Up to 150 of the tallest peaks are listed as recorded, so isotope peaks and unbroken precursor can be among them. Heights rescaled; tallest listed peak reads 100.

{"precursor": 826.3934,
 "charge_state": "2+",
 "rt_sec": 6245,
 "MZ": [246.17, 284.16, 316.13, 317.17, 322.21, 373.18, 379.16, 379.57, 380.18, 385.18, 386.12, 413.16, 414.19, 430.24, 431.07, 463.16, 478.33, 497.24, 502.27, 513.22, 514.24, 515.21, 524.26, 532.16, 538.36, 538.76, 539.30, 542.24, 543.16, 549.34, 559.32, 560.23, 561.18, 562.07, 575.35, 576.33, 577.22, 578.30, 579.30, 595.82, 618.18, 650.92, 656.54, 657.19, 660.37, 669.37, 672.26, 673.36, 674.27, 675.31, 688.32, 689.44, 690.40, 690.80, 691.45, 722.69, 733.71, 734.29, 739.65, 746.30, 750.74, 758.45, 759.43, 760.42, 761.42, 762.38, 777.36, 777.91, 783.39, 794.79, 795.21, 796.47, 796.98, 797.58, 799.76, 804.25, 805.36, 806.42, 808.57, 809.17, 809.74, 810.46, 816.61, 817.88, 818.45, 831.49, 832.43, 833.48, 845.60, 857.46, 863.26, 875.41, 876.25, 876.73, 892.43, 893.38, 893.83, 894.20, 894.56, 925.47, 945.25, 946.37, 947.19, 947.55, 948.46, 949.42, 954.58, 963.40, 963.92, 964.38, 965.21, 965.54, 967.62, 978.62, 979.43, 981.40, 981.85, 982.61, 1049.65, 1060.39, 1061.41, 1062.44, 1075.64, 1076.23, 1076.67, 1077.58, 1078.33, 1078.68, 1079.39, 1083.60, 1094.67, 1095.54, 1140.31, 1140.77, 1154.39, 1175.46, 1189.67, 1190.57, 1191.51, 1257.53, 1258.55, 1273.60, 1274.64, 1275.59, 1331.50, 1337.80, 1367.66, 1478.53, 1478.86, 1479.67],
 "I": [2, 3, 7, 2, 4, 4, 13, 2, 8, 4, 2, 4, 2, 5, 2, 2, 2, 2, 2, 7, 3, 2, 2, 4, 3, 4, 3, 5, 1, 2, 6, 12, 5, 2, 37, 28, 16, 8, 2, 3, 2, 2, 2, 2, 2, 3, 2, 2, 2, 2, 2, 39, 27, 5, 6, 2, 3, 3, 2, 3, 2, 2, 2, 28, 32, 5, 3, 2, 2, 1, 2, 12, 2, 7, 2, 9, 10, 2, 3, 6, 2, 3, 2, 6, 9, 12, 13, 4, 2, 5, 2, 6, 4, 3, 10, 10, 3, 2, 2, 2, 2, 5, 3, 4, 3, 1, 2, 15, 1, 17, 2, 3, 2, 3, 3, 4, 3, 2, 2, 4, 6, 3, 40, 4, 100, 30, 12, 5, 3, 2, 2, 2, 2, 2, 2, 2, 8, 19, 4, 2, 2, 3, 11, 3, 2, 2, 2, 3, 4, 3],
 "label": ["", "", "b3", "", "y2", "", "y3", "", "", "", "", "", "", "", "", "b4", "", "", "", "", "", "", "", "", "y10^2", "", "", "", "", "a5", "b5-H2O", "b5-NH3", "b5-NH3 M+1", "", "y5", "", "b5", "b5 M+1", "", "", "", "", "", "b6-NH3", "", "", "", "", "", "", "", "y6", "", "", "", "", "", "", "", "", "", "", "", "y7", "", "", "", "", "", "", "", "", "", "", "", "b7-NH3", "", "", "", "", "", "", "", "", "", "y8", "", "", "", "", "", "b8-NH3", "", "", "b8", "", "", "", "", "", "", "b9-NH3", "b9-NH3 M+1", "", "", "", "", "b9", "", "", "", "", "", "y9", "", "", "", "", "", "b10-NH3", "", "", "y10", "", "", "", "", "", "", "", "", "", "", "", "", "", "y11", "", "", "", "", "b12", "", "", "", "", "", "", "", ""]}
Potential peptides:
1) GEEFNPFAANPVGFR (prob. 99%)
Chemical formula: C76H106N20O22
Calculated monoisotopic mass: 1650.7791 Da
Precursor error: -4.1 ppm
Backbone bonds with an ion: 10 of 14
Protein: Uncharacterized protein (AB1Y20_019981, A0AB34JTT7)
Position in protein: 545-559
Taxon: Prymnesium parvum
Neutral mass: 1650.772 Da

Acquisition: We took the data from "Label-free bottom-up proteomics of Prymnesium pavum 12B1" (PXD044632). organism=Prymnesium parvum. Sample details: strain: 12B1; material: lyophilized cell pellet; extract: tryptic peptides (urea/SDS lysate). The peptides result from digestion with trypsin. Spectra were recorded on Orbitrap Fusion using CID fragmentation. Fragment masses are of low resolution, good to about 0.5 m/z.